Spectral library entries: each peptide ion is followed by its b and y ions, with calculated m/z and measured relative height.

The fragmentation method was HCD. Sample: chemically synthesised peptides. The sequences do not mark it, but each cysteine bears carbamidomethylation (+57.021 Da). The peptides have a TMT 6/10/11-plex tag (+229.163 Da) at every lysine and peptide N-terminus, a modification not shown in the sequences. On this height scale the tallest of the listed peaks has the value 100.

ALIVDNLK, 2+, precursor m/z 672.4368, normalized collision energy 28
[301.207,49](b1) [376.276,38](y1)
[414.291,65](b2) [489.360,14](y2)
[527.375,65](b3) [603.403,100](y3)
[626.444,30](b4) [718.430,41](y4)
[741.471,84](b5) [817.498,55](y5)
[855.514,10](b6) [930.582,35](y6)
[968.598,10](b7) [1043.666,24](y7)

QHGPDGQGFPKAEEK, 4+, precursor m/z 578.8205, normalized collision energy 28
[120.081,1](immonium F) [248.147,4](b2++)
[276.658,8](b3++) [325.185,2](b4++)
[358.229,4](b1) [376.276,3](y1)
[382.698,26](b5++) [387.241,9](y6+++)
[411.209,7](b6++) [436.264,2](y7+++)
[475.238,18](b7++) [495.288,19](b2)
[503.749,24](b8++) [505.318,4](y2)
[531.832,3](y5++) [536.628,2](b11+++)
[552.309,11](b3) [560.307,2](b12+++)
[577.283,19](b9++) [580.358,100](y6++)
[587.658,10](y12+++) [603.321,2](b13+++)
[606.665,16](y13+++) [634.361,2](y3)
[652.351,1](y14+++) [653.892,8](y7++)
[682.403,29](y8++) [705.398,3](y4)
[746.432,4](y9++) [764.389,2](b5)
[774.943,14](y10++) [821.410,1](b6)
[832.456,3](y11++) [880.983,2](y12++)

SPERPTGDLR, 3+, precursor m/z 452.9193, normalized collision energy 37
[175.119,20](y1) [288.203,100](y2)
[317.202,16](b1) [329.680,2](y6++)
[350.203,11](b4++) [407.730,2](y7++)
[460.251,4](y4) [477.764,3](b7++)
[520.778,3](y9++) [535.277,83](b8++)
[543.298,12](b3) [561.299,6](y5)
[591.819,3](b9++) [658.352,18](y6)